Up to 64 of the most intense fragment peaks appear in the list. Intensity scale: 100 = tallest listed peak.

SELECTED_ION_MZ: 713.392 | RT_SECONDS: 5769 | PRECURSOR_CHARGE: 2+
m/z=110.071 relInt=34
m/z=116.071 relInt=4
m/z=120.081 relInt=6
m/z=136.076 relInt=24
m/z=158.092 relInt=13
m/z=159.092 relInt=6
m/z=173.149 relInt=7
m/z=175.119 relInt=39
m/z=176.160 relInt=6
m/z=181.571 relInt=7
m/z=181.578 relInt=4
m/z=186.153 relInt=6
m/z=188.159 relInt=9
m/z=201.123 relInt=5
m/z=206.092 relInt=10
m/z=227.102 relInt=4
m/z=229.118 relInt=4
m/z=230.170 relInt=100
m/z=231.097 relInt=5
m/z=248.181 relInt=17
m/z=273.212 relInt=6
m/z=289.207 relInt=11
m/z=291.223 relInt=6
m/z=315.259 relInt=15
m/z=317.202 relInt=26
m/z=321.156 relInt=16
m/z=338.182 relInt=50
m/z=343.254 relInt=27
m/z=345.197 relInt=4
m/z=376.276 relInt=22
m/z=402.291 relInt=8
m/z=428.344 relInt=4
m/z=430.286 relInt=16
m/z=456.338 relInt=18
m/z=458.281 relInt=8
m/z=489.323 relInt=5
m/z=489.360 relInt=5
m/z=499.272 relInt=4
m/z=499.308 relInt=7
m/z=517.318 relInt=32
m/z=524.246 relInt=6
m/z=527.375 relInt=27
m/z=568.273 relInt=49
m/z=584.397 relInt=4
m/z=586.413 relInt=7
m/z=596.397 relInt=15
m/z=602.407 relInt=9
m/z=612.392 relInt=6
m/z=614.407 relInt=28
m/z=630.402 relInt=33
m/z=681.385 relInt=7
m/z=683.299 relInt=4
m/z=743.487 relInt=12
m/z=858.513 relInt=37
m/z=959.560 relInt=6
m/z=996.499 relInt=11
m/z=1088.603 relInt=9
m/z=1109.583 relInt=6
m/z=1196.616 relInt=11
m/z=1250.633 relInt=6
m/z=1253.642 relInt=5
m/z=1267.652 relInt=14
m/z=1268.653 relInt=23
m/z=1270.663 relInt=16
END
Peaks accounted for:
  175.12 y1 +R
  338.18 y2 +Y
  568.27 y4 +TE
  683.30 y5 +D
  996.50 y8 +SLL
  1109.58 y9 +L
  317.20 b1 +(+229.16)-S
  430.29 b2 +L
  517.32 b3 +S
  630.40 b4 +L
  743.49 b5 +L
  858.51 b6 +D
  959.56 b7 +T
  1088.60 b8 +E
  158.09 y1-NH3
  321.16 y2-NH3
  499.31 b3-H2O
  612.39 b4-H2O
  289.21 a1
  402.29 a2
  489.32 a3
  602.41 a4
  201.12 internal LS
  229.12 internal LD
  231.10 internal TE
  136.08 immonium Y
  230.17 intact tag
Candidate: (+229.16)-SLSLLDTEYR
Confidence in the match: confident, 99%
Calculated monoisotopic mass: 1424.7714 Da; Backbone bonds with an ion: 9 of 9; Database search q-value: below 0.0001; Protein's organism: Mus musculus; Neutral mass: 1424.769 Da; Residues whose order the peaks leave open: none

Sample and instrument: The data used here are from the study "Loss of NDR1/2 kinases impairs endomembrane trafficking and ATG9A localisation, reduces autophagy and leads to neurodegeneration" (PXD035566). Taxonomy: Mus musculus. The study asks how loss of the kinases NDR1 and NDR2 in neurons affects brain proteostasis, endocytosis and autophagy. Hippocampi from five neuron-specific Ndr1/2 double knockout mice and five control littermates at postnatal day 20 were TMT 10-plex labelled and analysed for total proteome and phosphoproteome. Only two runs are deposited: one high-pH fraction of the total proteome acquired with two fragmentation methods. Conditions of this sample: strain: C57BL/6J background; material: hippocampus; time: postnatal day 20; extract: total proteome (phospho-enrichment flow-through), high-pH reversed-phase fraction; tmt mix: 5 control and 5 Ndr1/2 double knockout hippocampi; fraction: high-pH fraction 4. Proteins were cut into peptides with trypsin. Instrument and fragmentation method: Orbitrap Eclipse, HCD.